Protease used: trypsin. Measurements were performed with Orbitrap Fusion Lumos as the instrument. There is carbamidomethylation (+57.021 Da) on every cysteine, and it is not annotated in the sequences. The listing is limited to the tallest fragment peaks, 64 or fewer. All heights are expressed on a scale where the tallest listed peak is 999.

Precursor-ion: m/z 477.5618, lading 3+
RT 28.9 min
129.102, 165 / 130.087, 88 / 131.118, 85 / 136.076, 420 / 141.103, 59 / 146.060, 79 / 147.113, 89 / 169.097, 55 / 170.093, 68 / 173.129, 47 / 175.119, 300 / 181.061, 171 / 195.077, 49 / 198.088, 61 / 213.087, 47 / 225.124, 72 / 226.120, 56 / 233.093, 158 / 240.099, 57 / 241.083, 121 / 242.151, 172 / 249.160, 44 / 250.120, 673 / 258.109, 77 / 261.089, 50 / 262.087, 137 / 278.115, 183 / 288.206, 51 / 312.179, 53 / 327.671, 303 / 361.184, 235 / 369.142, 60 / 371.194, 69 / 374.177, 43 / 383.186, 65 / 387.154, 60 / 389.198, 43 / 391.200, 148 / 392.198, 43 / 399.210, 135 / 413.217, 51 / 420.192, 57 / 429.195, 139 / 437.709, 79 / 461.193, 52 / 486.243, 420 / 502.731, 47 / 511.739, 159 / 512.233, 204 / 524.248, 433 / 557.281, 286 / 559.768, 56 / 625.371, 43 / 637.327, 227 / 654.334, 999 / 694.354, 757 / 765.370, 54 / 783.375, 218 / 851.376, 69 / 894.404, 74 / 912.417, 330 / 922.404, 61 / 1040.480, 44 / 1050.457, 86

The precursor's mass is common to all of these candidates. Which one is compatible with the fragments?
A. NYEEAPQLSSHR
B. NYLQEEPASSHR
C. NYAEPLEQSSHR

B.

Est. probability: 99%
Interpreted peaks: 654.334 = y6, 250.120 = a2, 486.243 = y4, 136.076 = immonium Y, 912.417 = y8, 327.671 = y6 2+, 175.119 = y1, 557.281 = y5, 783.375 = y7, 512.233 = y9-NH3 2+, 278.115 = b2, 242.151 = int LQ, 511.739 = y9-H2O 2+, 391.200 = b3, 399.210 = y3, 258.109 = int QE, 894.404 = y8-H2O, 371.194 = int LQE, 383.186 = y7-H2O 2+, 387.154 = int QEE, 369.142 = int QEE-H2O, 141.103 = int PA-CO, 240.099 = int QE-H2O, 169.097 = int PA, 765.370 = y7-H2O, 312.179 = y2, 261.089 = b2-NH3, 1040.480 = y9